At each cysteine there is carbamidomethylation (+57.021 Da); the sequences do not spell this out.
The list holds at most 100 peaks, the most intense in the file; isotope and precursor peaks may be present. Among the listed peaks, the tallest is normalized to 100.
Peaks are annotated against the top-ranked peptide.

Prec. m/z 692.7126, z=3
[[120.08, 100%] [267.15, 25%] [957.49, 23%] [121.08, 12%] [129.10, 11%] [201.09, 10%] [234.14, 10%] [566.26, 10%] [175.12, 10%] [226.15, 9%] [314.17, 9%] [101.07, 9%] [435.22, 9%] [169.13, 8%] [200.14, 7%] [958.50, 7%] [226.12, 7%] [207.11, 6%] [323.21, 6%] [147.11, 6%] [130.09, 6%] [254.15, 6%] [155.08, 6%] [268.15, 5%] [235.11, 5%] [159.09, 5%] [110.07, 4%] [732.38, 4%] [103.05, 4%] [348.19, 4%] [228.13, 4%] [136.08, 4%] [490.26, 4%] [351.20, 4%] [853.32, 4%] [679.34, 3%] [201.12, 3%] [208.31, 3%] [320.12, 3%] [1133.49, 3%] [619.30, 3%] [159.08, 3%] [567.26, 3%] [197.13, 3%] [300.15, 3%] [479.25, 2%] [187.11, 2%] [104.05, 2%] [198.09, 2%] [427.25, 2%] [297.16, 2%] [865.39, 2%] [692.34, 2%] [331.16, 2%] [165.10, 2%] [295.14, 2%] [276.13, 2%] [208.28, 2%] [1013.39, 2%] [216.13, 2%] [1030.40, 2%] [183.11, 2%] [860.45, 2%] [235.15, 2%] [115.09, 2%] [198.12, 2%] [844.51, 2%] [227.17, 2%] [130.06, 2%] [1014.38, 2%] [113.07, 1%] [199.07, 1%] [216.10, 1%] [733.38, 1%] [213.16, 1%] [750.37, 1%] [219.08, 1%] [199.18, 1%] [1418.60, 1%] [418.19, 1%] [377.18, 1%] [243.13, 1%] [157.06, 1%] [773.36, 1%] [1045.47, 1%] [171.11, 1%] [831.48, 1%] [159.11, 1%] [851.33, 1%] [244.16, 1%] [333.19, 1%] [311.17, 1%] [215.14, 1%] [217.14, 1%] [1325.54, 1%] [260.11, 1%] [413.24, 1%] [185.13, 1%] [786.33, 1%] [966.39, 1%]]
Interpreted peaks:
y1	175.12
y3	377.18
y4	490.26
y5	619.30
y6	732.38
y7	860.45
y8	957.49
y8^2+	479.25
b2	201.09
b3	314.17
b4	427.25
imm(Q)	101.07
y6 M+1	733.38
y8 M+1	958.50
Candidate peptides:
1) AELLVVGSPGPVPQLELSDR (almost certain, 99%)
Elemental formula: C92H154N24O30 | Calculated mass: 2075.1263 Da | Matched intensity: 18% | Cleavages seen: 10 of 19 | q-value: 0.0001 | Source protein: L1 cell adhesion molecule (L1CAM, A0ABI7VRW1) | Residues whose order the peaks leave open: A1-E2, V5-V12, S18-D19

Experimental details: Biological source: Felis catus. Conditions of this sample: material: brain tissue; health: healthy. Protein digestion was performed with trypsin. The instrument was Q Exactive HF, and the fragmentation method was HCD.